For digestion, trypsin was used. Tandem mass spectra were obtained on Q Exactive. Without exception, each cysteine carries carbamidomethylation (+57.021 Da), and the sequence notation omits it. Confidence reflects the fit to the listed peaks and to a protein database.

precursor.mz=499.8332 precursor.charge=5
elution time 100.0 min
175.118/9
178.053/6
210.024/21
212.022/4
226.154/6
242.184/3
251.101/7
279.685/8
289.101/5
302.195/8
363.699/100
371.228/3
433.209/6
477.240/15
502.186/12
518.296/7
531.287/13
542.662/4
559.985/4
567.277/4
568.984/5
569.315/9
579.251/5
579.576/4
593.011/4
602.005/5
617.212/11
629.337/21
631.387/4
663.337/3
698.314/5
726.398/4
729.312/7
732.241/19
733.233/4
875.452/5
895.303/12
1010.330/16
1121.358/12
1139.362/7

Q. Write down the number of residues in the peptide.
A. Length: 19 residues.

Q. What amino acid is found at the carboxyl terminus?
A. That is arginine (R).

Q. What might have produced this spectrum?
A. LKEFLEDYDDDRDDPKYYR, 0.99

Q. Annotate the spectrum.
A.
363.70  y5++
629.34  y4+
502.19  DDDR internal
175.12  y1+
518.30  b4+
729.31  y11++
226.15  PK internal
579.25  y13+++
875.45  b7+
631.39  b5+
726.40  y5+
371.23  b3+
242.18  b2+

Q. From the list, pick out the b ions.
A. b2, b3, b4, b5 and b7.

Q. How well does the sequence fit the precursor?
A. With a calculated m/z of 499.8330, the error comes to +0.3 ppm.